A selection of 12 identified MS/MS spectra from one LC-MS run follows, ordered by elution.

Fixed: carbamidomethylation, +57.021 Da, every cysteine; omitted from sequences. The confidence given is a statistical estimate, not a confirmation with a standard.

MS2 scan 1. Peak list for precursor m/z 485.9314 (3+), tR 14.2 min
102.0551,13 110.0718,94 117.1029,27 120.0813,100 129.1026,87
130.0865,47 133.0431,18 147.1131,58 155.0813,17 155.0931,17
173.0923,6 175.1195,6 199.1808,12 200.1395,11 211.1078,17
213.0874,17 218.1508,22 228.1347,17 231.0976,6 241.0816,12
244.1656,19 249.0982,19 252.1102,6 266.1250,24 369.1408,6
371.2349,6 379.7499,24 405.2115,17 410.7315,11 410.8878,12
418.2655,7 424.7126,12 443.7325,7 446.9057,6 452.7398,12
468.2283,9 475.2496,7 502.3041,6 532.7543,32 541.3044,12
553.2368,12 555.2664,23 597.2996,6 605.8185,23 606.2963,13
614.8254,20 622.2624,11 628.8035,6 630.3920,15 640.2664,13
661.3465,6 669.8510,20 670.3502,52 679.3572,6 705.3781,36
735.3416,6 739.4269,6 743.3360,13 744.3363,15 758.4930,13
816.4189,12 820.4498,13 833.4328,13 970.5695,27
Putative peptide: VQEEPDKKQNIK
Confidence in the match: 0.99
Modified residues: none | Theoretical neutral mass: 1454.7729 Da | Bonds covered: 6 of 11 | Precursor neutral mass: 1454.772 Da
What each peak is:
  147.1131 y1
  502.3041 y4
  630.3920 y5
  758.4930 y6
  379.7499 y6 2+
  970.5695 y8
  614.8254 y10 2+
  228.1347 b2
  129.1026 y1-H2O
  130.0865 y1-NH3
  371.2349 y6-NH3 2+
  541.3044 y9-H2O 2+
  605.8185 y10-H2O 2+
  669.8510 y11-H2O 2+
  670.3502 y11-NH3 2+
  211.1078 b2-NH3
  200.1395 a2
  102.0551 immonium E

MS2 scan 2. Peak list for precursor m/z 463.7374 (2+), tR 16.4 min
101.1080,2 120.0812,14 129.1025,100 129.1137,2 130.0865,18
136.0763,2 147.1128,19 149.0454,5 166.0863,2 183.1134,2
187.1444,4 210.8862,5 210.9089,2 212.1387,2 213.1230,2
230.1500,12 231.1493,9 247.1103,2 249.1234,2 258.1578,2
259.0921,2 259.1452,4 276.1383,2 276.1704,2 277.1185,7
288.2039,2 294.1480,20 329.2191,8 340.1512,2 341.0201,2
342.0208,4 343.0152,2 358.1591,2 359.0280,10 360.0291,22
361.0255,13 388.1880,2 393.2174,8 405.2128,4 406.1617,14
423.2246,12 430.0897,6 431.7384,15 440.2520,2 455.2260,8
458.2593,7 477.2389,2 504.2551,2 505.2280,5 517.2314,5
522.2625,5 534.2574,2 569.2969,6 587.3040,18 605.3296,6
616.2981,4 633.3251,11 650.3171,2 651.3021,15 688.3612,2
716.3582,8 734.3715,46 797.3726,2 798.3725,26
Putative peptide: KFEEVM(+15.99)K
Confidence in the match: 0.99
Modified residues: oxidation on M6 | Theoretical neutral mass: 925.4579 Da | Bonds covered: 6 of 6 | Precursor neutral mass: 925.460 Da
What each peak is:
  147.1128 y1
  294.1480 y2
  393.2174 y3
  522.2625 y4
  651.3021 y5
  798.3725 y6
  276.1704 b2
  405.2128 b3
  534.2574 b4
  633.3251 b5
  129.1025 y1-H2O
  130.0865 y1-NH3
  230.1500 y2-CH4SO
  276.1383 y2-H2O
  277.1185 y2-NH3
  329.2191 y3-CH4SO
  458.2593 y4-CH4SO
  504.2551 y4-H2O
  505.2280 y4-NH3
  587.3040 y5-CH4SO
  734.3715 y6-CH4SO
  258.1578 b2-H2O
  259.1452 b2-NH3
  388.1880 b3-NH3
  517.2314 b4-NH3
  616.2981 b5-NH3
  716.3582 b6-CH4SO
  101.1080 a1
  605.3296 a5
  431.7384 precursor-CH4SO 2+
  455.2260 precursor-NH3 2+
  340.1512 EEV-H2O internal
  358.1591 EEV internal
  406.1617 FEE internal
  120.0812 immonium F

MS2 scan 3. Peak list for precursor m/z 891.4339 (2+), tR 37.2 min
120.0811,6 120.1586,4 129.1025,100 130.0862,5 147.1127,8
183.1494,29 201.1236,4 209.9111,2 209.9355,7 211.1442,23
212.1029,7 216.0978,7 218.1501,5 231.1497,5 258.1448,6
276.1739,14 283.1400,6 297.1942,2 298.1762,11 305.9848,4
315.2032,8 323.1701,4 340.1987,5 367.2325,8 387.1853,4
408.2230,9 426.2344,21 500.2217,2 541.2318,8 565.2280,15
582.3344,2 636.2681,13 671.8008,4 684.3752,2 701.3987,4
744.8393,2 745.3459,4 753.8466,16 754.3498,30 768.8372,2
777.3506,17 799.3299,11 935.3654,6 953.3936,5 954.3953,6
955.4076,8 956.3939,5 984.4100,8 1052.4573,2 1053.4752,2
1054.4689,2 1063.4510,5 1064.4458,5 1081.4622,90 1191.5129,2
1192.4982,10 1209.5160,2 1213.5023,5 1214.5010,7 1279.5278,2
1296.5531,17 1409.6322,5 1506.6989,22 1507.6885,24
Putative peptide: FKPLSQPGQYACEEK
Confidence in the match: 0.99
Modified residues: only the fixed ones | Theoretical neutral mass: 1780.8454 Da | Bonds covered: 11 of 14 | Precursor neutral mass: 1780.853 Da
What each peak is:
  147.1127 y1
  565.2280 y4
  636.2681 y5
  799.3299 y6
  984.4100 y8
  1081.4622 y9
  541.2318 y9 2+
  1209.5160 y10
  1296.5531 y11
  1409.6322 y12
  276.1739 b2
  701.3987 b6
  1506.6989 b13
  753.8466 b13 2+
  129.1025 y1-H2O
  130.0862 y1-NH3
  258.1448 y2-H2O
  387.1853 y3-H2O
  1063.4510 y9-H2O
  1064.4458 y9-NH3
  1191.5129 y10-H2O
  1192.4982 y10-NH3
  1279.5278 y11-NH3
  684.3752 b6-NH3
  745.3459 b13-NH3 2+
  183.1494 PL-CO internal
  201.1236 LS internal
  211.1442 PL internal
  216.0978 SQ internal
  283.1400 QPG internal
  298.1762 PLS internal
  426.2344 PLSQ internal
  120.0811 immonium F

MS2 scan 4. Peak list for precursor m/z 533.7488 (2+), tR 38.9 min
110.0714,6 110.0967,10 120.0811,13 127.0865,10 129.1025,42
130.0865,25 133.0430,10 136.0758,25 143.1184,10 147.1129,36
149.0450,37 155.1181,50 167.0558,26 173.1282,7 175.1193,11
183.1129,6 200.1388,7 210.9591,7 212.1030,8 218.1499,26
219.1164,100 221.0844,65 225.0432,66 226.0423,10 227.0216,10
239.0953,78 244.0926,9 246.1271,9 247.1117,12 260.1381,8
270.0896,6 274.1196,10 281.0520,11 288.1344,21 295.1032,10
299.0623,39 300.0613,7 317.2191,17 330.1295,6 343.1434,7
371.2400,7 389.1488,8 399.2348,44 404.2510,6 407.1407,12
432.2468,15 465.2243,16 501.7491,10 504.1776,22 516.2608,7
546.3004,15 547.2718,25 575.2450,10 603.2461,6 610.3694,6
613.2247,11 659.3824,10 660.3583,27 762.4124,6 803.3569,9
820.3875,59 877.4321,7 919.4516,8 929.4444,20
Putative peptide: M(+15.99)VCLDDVAK
Confidence in the match: 0.99
Modified residues: oxidation on M1 | Theoretical neutral mass: 1065.4835 Da | Bonds covered: 8 of 8 | Precursor neutral mass: 1065.483 Da
What each peak is:
  147.1129 y1
  218.1499 y2
  317.2191 y3
  432.2468 y4
  547.2718 y5
  660.3583 y6
  820.3875 y7
  919.4516 y8
  247.1117 b2
  407.1407 b3
  129.1025 y1-H2O
  130.0865 y1-NH3
  200.1388 y2-H2O
  803.3569 y7-NH3
  183.1129 b2-CH4SO
  343.1434 b3-CH4SO
  219.1164 a2
  501.7491 precursor-CH4SO 2+
  330.1295 DDV internal
  389.1488 CLD internal
  504.1776 CLDD internal
  133.0430 immonium C(cam)

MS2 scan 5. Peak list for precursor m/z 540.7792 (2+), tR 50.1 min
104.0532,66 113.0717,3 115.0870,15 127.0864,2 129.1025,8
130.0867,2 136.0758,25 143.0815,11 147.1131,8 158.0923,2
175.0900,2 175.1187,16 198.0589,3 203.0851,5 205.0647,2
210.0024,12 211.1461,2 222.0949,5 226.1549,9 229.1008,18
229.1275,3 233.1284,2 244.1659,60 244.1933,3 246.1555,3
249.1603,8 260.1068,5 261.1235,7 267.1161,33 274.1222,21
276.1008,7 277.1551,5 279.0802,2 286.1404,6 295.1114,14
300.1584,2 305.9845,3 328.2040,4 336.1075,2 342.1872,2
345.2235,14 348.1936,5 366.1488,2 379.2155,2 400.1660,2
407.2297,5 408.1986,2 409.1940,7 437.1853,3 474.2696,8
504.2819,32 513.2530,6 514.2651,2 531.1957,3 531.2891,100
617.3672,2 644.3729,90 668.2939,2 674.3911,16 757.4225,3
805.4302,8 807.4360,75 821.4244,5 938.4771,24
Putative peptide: AAMYLGEVAR
Confidence in the match: 0.99
Modified residues: none | Theoretical neutral mass: 1079.5434 Da | Bonds covered: 8 of 9 | Precursor neutral mass: 1079.544 Da
What each peak is:
  175.1187 y1
  246.1555 y2
  345.2235 y3
  474.2696 y4
  531.2891 y5
  644.3729 y6
  807.4360 y7
  938.4771 y8
  143.0815 b2
  274.1222 b3
  437.1853 b4
  158.0923 y1-NH3
  229.1275 y2-NH3
  514.2651 y5-NH3
  115.0870 a2
  175.0900 AM-CO internal
  203.0851 AM internal
  249.1603 YL-CO internal
  267.1161 MY-CO internal
  277.1551 YL internal
  286.1404 GEV internal
  295.1114 MY internal
  366.1488 AMY internal
  408.1986 MYL internal
  104.0532 immonium M
  136.0758 immonium Y
Looks chimeric with: AGM(+15.99)MGIPYPK [z=2] - y1 147.1131, y2 244.1659, b3 276.1008, y3 407.2297, y4 504.2819, y5 617.3672, y6 674.3911, y7 805.4302

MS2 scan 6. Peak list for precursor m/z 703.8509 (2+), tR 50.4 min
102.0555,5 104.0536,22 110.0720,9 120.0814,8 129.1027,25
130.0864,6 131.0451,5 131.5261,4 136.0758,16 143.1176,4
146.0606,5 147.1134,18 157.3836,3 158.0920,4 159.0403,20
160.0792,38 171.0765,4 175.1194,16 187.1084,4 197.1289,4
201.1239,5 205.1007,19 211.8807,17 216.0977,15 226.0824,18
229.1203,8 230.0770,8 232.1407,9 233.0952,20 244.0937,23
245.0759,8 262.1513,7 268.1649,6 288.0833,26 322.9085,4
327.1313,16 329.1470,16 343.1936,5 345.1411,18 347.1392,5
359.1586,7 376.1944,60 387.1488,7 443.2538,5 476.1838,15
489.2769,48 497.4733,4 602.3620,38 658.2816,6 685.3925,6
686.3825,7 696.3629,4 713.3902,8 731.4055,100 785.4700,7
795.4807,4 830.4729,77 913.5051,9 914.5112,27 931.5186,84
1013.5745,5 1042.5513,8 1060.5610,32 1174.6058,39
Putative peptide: MTNETVEIIGSGR
Confidence in the match: 0.99
Modified residues: none | Theoretical neutral mass: 1405.6871 Da | Bonds covered: 10 of 12 | Precursor neutral mass: 1405.687 Da
What each peak is:
  175.1194 y1
  232.1407 y2
  376.1944 y4
  489.2769 y5
  602.3620 y6
  731.4055 y7
  830.4729 y8
  931.5186 y9
  1060.5610 y10
  1174.6058 y11
  233.0952 b2
  347.1392 b3
  476.1838 b4
  158.0920 y1-NH3
  713.3902 y7-H2O
  913.5051 y9-H2O
  1042.5513 y10-H2O
  658.2816 b6-H2O
  205.1007 a2
  201.1239 TV internal
  216.0977 TN internal
  226.0824 NE-H2O internal
  229.1203 VE internal
  244.0937 NE internal
  327.1313 TNE-H2O internal
  345.1411 TNE internal
  102.0555 immonium E
  104.0536 immonium M

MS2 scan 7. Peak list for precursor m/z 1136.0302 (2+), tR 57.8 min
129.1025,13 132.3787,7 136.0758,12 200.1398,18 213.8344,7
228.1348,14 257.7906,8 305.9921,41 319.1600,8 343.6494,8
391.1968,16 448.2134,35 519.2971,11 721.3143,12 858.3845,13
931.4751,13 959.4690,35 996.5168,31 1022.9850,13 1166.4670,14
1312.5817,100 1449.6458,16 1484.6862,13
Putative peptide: NLYGVQFHPEVEHCLEGDK
Confidence in the match: 0.90
Modified residues: only the fixed ones | Theoretical neutral mass: 2270.0426 Da | Bonds covered: 8 of 18 | Precursor neutral mass: 2270.046 Da
What each peak is:
  319.1600 y3
  721.3143 y6
  858.3845 y7
  1312.5817 y11
  1449.6458 y12
  228.1348 b2
  391.1968 b3
  448.2134 b4
  959.4690 b8
  129.1025 y1-H2O
  200.1398 a2
  931.4751 a8
  136.0758 immonium Y

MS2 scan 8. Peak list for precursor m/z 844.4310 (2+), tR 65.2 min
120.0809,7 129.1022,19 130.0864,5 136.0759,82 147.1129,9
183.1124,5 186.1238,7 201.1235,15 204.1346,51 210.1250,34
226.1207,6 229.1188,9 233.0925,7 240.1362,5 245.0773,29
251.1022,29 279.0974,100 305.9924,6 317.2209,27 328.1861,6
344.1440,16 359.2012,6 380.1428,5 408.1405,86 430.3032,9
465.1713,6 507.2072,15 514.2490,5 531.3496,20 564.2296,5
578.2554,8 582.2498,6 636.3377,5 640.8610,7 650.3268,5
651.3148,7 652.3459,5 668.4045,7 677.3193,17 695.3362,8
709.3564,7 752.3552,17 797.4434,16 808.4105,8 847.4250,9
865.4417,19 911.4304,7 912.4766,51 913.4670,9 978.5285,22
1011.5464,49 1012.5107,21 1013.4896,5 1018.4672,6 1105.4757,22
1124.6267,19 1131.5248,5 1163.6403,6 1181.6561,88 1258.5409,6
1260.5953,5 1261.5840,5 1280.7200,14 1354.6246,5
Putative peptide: YDEVGLVDEHTILGK
Confidence in the match: 0.99
Modified residues: none | Theoretical neutral mass: 1686.8465 Da | Bonds covered: 13 of 14 | Precursor neutral mass: 1686.847 Da
What each peak is:
  147.1129 y1
  204.1346 y2
  317.2209 y3
  430.3032 y4
  531.3496 y5
  668.4045 y6
  797.4434 y7
  912.4766 y8
  1011.5464 y9
  1124.6267 y10
  1181.6561 y11
  1280.7200 y12
  640.8610 y12 2+
  279.0974 b2
  408.1405 b3
  507.2072 b4
  564.2296 b5
  677.3193 b6
  1258.5409 b11
  129.1022 y1-H2O
  130.0864 y1-NH3
  186.1238 y2-H2O
  1163.6403 y11-H2O
  251.1022 a2
  380.1428 a3
  201.1235 EV-CO internal
  229.1188 EV internal
  245.0773 DE internal
  328.1861 LVD internal
  344.1440 DEV internal
  136.0759 immonium Y

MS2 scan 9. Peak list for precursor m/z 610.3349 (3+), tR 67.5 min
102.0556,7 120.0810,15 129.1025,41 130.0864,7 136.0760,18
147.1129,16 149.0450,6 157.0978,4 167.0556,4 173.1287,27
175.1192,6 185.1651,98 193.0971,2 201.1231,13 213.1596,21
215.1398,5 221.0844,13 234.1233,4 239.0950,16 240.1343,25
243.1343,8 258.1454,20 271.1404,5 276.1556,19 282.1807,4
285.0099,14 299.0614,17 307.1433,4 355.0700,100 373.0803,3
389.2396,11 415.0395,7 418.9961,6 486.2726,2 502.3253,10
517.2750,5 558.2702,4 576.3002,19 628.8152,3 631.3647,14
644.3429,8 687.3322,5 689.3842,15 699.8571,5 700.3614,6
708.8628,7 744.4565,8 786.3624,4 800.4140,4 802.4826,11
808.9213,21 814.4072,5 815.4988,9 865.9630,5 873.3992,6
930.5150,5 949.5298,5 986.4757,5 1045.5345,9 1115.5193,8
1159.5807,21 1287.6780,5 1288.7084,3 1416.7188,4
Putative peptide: VISIEKNDDAIELIEK
Confidence in the match: 0.99
Modified residues: none | Theoretical neutral mass: 1827.9830 Da | Bonds covered: 12 of 15 | Precursor neutral mass: 1827.983 Da
What each peak is:
  147.1129 y1
  276.1556 y2
  389.2396 y3
  502.3253 y4
  631.3647 y5
  744.4565 y6
  930.5150 y8
  1045.5345 y9
  1159.5807 y10
  1287.6780 y11
  644.3429 y11 2+
  1416.7188 y12
  708.8628 y12 2+
  808.9213 y14 2+
  213.1596 b2
  129.1025 y1-H2O
  130.0864 y1-NH3
  258.1454 y2-H2O
  699.8571 y12-H2O 2+
  800.4140 y14-NH3 2+
  282.1807 b3-H2O
  185.1651 a2
  173.1287 IS-CO internal
  201.1231 IS internal
  215.1398 IE-CO internal
  243.1343 IE internal
  102.0556 immonium E
  700.3614 y12-H2O 2+ 13C

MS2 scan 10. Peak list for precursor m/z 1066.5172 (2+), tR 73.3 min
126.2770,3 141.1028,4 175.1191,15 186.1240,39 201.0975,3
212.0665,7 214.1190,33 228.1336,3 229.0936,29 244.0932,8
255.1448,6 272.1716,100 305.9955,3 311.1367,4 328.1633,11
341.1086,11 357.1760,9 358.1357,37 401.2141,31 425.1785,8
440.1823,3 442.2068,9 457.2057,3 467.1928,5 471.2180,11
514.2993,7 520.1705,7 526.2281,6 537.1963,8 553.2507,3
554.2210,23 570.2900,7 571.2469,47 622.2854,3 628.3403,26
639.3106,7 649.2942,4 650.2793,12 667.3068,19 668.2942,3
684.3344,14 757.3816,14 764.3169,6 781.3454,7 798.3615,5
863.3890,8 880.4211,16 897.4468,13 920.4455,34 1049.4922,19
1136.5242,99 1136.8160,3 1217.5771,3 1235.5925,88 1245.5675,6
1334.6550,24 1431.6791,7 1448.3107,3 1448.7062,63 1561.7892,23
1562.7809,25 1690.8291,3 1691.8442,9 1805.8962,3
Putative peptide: NVNNEINVVSEYENIEPR
Confidence in the match: 0.99
Modified residues: none | Theoretical neutral mass: 2131.0182 Da | Bonds covered: 16 of 17 | Precursor neutral mass: 2131.020 Da
What each peak is:
  175.1191 y1
  272.1716 y2
  401.2141 y3
  514.2993 y4
  628.3403 y5
  757.3816 y6
  920.4455 y7
  1049.4922 y8
  1136.5242 y9
  1235.5925 y10
  1334.6550 y11
  1448.7062 y12
  1561.7892 y13
  1690.8291 y14
  214.1190 b2
  328.1633 b3
  442.2068 b4
  571.2469 b5
  684.3344 b6
  897.4468 b8
  255.1448 y2-NH3
  1217.5771 y10-H2O
  1431.6791 y12-NH3
  311.1367 b3-NH3
  425.1785 b4-NH3
  554.2210 b5-NH3
  667.3068 b6-NH3
  781.3454 b7-NH3
  880.4211 b8-NH3
  186.1240 a2
  201.0975 NN-CO internal
  228.1336 IN internal
  229.0936 NN internal
  244.0932 NE internal
  357.1760 NEI internal
  358.1357 NNE internal
  457.2057 VNNE internal
  471.2180 NNEI internal
  1562.7809 y13 13C

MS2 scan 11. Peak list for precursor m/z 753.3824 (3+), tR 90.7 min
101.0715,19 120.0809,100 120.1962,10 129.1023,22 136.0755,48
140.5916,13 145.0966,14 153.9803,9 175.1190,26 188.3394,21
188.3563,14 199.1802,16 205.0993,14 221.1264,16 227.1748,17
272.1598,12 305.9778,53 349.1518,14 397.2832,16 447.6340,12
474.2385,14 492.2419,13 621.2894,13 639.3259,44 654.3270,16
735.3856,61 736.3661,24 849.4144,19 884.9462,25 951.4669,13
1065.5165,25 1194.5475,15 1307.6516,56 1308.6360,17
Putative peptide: ATFGLANYILENTTKEETSR
Confidence in the match: 0.90
Modified residues: none | Theoretical neutral mass: 2257.1226 Da | Bonds covered: 9 of 19 | Precursor neutral mass: 2257.125 Da
What each peak is:
  175.1190 y1
  492.2419 y4
  621.2894 y5
  951.4669 y8
  1065.5165 y9
  1194.5475 y10
  654.3270 y11 2+
  849.4144 y14 2+
  884.9462 y15 2+
  1307.6516 b12
  474.2385 y4-H2O
  145.0966 a2
  199.1802 IL-CO internal
  205.0993 FG internal
  227.1748 IL internal
  349.1518 ANY internal
  120.0809 immonium F
  136.0755 immonium Y

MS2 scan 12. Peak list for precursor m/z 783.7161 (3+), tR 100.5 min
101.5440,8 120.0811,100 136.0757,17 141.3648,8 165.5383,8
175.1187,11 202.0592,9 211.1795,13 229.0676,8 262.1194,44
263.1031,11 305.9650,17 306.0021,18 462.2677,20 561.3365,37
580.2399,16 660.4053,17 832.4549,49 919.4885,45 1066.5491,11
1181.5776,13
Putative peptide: FNLLDTPGYFDFSGDVVSSLR
Confidence in the match: 0.90
Modified residues: none | Theoretical neutral mass: 2348.1325 Da | Bonds covered: 9 of 20 | Precursor neutral mass: 2348.126 Da
What each peak is:
  175.1187 y1
  462.2677 y4
  561.3365 y5
  660.4053 y6
  832.4549 y8
  919.4885 y9
  1066.5491 y10
  1181.5776 y11
  262.1194 b2
  263.1031 FD internal
  580.2399 PGYFD internal
  120.0811 immonium F
  136.0757 immonium Y

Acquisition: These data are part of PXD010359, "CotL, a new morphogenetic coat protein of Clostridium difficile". The sample was taken from Clostridioides difficile 630. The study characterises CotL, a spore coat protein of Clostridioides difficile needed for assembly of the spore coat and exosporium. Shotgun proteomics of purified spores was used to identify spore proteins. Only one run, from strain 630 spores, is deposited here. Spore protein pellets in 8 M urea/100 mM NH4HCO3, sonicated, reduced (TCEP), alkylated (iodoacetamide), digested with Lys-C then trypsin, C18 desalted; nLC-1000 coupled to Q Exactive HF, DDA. Recorded for this sample: strain: 630; material: spores; extract: total spore proteins, urea 8 M. Cleavage enzyme: trypsin. The fragmentation method was HCD, and the measurements were made on Q Exactive HF.